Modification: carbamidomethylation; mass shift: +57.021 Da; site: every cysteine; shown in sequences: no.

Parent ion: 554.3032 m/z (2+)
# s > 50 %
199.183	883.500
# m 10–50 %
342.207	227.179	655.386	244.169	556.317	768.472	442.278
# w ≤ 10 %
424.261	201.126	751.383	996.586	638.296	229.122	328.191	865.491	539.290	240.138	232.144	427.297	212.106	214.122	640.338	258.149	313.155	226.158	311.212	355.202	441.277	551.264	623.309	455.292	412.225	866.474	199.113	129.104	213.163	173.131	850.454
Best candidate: VGTVLSFGDGR
How sure: 90%
Mods: none
Monoisotopic mass: 1106.5720 Da
Error: +17.9 ppm
Measured neutral mass: 1106.592 Da
Order not fixed by the main ion series: V1-T3, F7-D9, G10-R11
Peak assignments: 129.104 -> a2 | 232.144 -> y2 | 240.138 -> b3-H2O | 258.149 -> b3 | 551.264 -> y5 | 638.296 -> y6 | 751.383 -> y7 | 850.454 -> y8

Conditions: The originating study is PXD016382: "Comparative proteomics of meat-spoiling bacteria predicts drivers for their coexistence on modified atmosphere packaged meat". Cleaved with trypsin. Spectra were recorded on Q Exactive HF-X using HCD fragmentation.